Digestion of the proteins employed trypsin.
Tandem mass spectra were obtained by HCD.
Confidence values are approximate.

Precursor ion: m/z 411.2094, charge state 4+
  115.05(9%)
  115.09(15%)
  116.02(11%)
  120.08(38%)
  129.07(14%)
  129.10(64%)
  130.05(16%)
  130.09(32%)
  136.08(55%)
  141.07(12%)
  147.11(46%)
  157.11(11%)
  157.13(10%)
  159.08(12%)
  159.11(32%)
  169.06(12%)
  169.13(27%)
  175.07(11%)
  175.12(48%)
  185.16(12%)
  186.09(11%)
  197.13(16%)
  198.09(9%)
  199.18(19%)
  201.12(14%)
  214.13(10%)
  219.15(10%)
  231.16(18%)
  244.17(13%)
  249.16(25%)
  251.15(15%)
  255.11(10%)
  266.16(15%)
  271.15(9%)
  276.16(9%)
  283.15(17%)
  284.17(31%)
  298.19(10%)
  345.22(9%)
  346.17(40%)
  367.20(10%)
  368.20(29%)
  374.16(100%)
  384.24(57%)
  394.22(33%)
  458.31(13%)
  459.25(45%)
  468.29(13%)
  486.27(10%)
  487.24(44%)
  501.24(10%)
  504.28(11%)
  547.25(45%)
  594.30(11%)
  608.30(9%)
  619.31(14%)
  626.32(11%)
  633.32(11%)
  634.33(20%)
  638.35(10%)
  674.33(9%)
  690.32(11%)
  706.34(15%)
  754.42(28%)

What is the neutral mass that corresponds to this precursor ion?
1640.808 Da, from (m/z − 1.00728) × 4.

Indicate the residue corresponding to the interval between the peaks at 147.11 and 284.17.
For a gap of 137.06, the match is histidine (H), with residue mass 137.06.

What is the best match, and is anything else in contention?
1. RGC[Carbamidomethyl]LEGSQGTQALHK (0.99)

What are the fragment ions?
[(374.16, "b3"), (129.10, "y1-H2O"), (147.11, "y1"), (459.25, "a4"), (487.24, "b4"), (346.17, "a3"), (130.09, "y1-NH3"), (284.17, "y2"), (754.42, "y7"), (266.16, "y2-H2O"), (706.34, "y13-NH3++"), (468.29, "y4"), (626.32, "y12-NH3++"), (214.13, "b2")]

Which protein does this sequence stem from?
Nuclear receptor 2C2-associated protein (NR2C2AP, Q86WQ0), residues 74 to 88.

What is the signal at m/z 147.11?
The peak at m/z 147.11 comes from y1, that is, the last residue (K), charge 1+.

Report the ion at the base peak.
Identity of m/z 374.16: b3 - the first 3 residues (RGC), charge 1+.

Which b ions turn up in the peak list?
b2, b3 and b4.